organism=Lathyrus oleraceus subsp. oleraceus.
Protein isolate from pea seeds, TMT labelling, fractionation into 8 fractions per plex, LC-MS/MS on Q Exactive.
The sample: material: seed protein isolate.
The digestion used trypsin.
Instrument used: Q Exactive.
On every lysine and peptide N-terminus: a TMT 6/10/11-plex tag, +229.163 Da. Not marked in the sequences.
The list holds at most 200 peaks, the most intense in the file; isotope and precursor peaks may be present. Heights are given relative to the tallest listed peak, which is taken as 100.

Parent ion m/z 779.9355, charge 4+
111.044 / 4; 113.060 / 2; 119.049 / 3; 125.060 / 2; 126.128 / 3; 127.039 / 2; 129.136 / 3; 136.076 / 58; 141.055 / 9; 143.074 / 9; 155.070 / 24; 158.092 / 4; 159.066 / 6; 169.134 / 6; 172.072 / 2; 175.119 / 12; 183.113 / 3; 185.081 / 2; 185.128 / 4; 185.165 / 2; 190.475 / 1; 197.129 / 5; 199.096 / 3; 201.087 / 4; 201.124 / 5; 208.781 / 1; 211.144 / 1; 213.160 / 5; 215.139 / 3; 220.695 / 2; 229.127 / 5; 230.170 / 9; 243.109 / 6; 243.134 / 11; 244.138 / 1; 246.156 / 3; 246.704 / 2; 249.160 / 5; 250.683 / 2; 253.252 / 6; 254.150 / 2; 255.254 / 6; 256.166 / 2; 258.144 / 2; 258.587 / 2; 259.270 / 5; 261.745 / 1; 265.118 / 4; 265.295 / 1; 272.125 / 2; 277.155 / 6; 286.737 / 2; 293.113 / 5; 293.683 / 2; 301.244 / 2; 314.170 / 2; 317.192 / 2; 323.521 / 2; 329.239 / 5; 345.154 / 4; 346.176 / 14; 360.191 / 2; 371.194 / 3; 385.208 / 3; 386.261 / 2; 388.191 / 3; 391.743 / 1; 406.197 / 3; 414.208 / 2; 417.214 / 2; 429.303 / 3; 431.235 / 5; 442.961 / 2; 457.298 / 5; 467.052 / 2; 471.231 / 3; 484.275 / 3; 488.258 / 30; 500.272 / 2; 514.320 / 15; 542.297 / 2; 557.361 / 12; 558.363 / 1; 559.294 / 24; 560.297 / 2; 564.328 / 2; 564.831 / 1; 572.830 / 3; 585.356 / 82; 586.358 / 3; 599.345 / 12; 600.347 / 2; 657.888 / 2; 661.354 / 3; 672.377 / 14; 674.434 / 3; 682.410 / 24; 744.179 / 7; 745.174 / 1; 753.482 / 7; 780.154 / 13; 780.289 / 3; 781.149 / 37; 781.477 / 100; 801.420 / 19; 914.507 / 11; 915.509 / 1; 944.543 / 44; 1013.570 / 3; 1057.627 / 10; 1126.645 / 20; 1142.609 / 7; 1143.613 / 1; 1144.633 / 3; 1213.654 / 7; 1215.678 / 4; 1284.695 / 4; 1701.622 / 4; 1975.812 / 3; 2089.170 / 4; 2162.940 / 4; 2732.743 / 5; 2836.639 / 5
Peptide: VGAGAPVYLSAVLEYLAAEVLELAGNAAR
How sure: 99%
Runners-up: none in contention
Share of listed intensity explained: 60%
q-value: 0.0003
Identified fragments: 126.13 [tag reporter], 129.14 [tag reporter], 136.08 [Imm-Y], 158.09 [y1-NH3], 169.13 [int PV-CO], 172.07 [int GN], 175.12 [y1], 183.11 [int LS-H2O], 185.13 [int LA], 185.17 [int VL-CO], 197.13 [int PV], 201.09 [int AE], 201.12 [int LS], 213.16 [int VL], 215.14 [int LE-CO], 229.13 [y2-NH3], 230.17 [tag ion], 243.11 [int AGN], 243.13 [int LE], 244.14 [int LE M+1], 246.16 [y2], 249.16 [int YL-CO], 256.17 [int LAA], 258.14 [int SAV], 265.12 [int EY-CO], 272.13 [int AAE], 277.16 [int YL], 293.11 [int EY], 301.24 [a1], 314.17 [int ELA], 317.19 [y3], 329.24 [b1], 360.19 [int PVY], 371.19 [int AAEV], 385.21 [int LAAE], 386.26 [b2], 406.20 [int LEY], 414.21 [y4-NH3], 429.30 [a3], 431.24 [y4], 457.30 [b3], 471.23 [y5-NH3], 488.26 [y5], 514.32 [b4], 557.36 [a5], 558.36 [a5 M+1], 559.29 [y6], 560.30 [y6 M+1], 585.36 [b5], 586.36 [b5 M+1], 672.38 [y7], 682.41 [b6], 801.42 [y8], 914.51 [y9], 915.51 [y9 M+1], 944.54 [b8], 1013.57 [y10], 1057.63 [b9], 1126.65 [b10-H2O], 1142.61 [y11], 1143.61 [y11 M+1], 1213.65 [y12], 1284.70 [y13]